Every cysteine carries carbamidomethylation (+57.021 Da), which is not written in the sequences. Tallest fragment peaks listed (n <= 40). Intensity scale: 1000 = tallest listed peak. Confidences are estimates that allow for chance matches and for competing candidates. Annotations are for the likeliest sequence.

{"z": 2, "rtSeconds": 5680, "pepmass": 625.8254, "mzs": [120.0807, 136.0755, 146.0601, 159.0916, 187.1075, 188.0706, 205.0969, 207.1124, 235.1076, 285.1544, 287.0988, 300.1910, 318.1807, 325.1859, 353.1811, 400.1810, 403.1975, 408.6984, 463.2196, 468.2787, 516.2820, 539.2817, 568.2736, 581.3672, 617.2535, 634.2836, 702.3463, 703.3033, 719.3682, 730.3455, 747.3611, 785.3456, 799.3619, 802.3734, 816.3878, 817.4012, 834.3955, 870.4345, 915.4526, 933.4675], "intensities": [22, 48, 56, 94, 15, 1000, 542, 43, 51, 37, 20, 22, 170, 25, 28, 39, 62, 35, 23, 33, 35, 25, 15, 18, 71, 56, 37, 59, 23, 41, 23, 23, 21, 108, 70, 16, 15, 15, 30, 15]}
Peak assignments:
  136.0755 Imm-Y
  159.0916 Imm-W
  187.1075 int SV
  205.0969 y1
  207.1124 a2
  235.1076 b2
  285.1544 int NGI
  287.0988 int DNG
  300.1910 int ISV
  318.1807 y2
  400.1810 int LDNG
  463.2196 b4
  617.2535 b6-NH3
  634.2836 b6
  719.3682 a7
  730.3455 b7-NH3
  747.3611 b7
  816.3878 b8-H2O
  834.3955 b8
  915.4526 b9-H2O
  933.4675 b9
Best hit: YALDNGISVIW - 0.99
Modifications: none
Molecular formula: C59H87N13O17
Mass error: +1.6 ppm
From protein: Triosephosphate isomerase (SMACR_02004, A0A8S8ZJU5)
Location: 115-125
Measured neutral mass: 1249.636 Da
Order not shown by the fragments: Y1-A2, L3-D4, N5-G6

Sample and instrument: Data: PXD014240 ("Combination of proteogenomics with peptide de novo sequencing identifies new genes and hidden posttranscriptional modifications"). Taxon: Sordaria macrospora. Digestion: trypsin.